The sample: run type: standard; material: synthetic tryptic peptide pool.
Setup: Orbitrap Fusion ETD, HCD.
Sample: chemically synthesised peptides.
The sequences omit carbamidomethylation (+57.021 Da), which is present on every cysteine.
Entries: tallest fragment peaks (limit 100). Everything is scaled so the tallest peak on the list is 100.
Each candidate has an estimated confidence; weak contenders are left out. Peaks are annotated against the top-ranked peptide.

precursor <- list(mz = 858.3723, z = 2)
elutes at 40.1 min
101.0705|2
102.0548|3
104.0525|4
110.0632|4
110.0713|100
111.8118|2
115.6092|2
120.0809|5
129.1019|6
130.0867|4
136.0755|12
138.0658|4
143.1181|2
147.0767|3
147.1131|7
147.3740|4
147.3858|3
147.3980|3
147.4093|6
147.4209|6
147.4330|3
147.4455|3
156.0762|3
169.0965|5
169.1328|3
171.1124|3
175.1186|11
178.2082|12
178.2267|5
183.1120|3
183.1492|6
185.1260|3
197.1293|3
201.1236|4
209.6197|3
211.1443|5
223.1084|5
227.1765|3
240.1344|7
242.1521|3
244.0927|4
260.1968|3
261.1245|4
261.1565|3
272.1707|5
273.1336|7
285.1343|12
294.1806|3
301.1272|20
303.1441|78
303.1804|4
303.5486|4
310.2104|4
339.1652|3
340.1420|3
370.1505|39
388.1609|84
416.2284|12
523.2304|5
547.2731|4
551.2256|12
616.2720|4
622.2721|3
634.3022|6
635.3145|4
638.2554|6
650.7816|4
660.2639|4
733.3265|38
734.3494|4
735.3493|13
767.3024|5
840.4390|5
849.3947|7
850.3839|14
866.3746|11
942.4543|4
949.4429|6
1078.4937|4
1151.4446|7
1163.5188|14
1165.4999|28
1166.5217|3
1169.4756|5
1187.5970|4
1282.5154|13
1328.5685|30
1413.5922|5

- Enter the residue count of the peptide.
  A total of 14 residues.

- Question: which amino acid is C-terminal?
  Phenylalanine, F.

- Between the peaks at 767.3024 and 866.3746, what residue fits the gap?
  With a residue mass of 99.0684, valine (V) matches the gap of 99.0722.

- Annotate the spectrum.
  {"y(2)": 303.1441, "y(3)": 416.2284, "y(4)": 547.2731, "y(5)": 634.3022, "y(6)": 735.3493, "y(7)": 850.3839, "y(8)": 949.4429, "y(9)": 1078.4937, "y(10)": 1165.4999, "y(11)": 1328.5685, "y(12) 2+": 733.3265, "b(3)": 388.1609, "b(4)": 551.2256, "b(5)": 638.2554, "b(6)": 767.3024, "b(7)": 866.3746, "b(10)": 1169.4756, "b(12)": 1413.5922, "y(2)-H2O": 285.1343, "b(3)-H2O": 370.1505, "b(10)-H2O": 1151.4446, "b(11)-H2O": 1282.5154, "a(2)": 223.1084, "a(4)": 523.2304, "int. YH-CO": 273.1336, "int. YH": 301.1272, "imm E": 102.0548, "imm M": 104.0525, "imm H": 110.0713, "imm F": 120.0809, "imm Y": 136.0755, "y(5) M+1": 635.3145, "y(10) M+1": 1166.5217}

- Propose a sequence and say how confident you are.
  SYHYSEVDTSMLHF (confidence 0.99)

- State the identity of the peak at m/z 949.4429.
  At m/z 949.4429 the ion is y(8), which denotes the last 8 residues (VDTSMLHF), charge 1+.

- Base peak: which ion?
  It is imm H at m/z 110.0713: the immonium ion of histidine.